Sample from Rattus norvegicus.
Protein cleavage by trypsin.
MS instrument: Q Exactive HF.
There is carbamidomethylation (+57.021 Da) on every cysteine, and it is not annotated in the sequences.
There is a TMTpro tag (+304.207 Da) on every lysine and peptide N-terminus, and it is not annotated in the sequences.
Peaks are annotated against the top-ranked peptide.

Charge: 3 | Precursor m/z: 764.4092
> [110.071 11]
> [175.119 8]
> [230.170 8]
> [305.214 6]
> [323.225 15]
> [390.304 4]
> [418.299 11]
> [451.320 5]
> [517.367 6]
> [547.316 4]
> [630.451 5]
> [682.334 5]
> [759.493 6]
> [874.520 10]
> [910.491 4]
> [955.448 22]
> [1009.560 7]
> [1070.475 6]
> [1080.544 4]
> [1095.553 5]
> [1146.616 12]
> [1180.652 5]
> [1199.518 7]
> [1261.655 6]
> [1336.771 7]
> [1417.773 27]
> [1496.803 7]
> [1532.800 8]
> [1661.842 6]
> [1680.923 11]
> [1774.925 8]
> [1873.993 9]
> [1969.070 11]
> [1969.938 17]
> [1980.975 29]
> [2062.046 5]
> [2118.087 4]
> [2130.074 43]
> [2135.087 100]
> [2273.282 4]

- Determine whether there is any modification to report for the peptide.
  Negative.

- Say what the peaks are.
  175.119,y1
682.334,y5
955.448,y7
1070.475,y8
1199.518,y9
547.316,b3
1336.771,b7
1496.803,b8
1680.923,b10
305.214,cleaved tag

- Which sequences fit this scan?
  GNALKEDCIAYICR
P(correct): 99%